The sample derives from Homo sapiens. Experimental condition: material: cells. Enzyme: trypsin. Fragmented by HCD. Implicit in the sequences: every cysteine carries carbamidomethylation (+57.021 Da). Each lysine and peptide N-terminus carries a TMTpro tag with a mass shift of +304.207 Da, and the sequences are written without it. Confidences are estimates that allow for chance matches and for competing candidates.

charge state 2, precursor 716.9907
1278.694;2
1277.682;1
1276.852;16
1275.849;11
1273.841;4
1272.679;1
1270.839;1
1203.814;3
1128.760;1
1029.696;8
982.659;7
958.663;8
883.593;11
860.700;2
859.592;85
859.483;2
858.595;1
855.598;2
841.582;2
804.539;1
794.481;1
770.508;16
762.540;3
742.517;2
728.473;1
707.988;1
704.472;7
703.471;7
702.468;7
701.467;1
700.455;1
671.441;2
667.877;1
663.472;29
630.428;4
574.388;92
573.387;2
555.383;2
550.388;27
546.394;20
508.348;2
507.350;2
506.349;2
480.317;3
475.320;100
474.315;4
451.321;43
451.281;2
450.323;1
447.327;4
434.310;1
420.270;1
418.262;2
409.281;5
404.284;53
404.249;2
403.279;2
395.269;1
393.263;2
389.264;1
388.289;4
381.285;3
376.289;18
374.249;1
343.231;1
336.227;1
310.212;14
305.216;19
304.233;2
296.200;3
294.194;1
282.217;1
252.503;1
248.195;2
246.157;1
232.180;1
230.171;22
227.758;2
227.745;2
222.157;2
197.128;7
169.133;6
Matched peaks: 451.321 is y1+, 550.388 is y2+, 663.472 is y3+, 762.540 is y4+, 859.592 is y5+, 958.663 is y6+, 1029.696 is y7+, 404.284 is b1+, 475.320 is b2+, 574.388 is b3+, 671.441 is b4+, 770.508 is b5+, 883.593 is b6+, 982.659 is b7+, 376.289 is a1+, 447.327 is a2+, 546.394 is a3+, 742.517 is a5+, 855.598 is a6+, 707.988 is p-H2O++, 169.133 is internal VP-CO, 197.128 is internal VP, 310.212 is internal PVL, 409.281 is internal VPVL, 305.216 is tag ion
Call: VAVPVLVK, very strong, 99%
PTMs: only the fixed ones; Elemental formula: C56[13C]14H123N11[15N]4O15; Calculated monoisotopic mass: 1431.9674 Da; Mass error: -0.4 ppm; Intensity explained: 78%; Bonds covered: 7 of 7; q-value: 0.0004; Observed mass: 1431.967 Da; Residues whose order the peaks leave open: none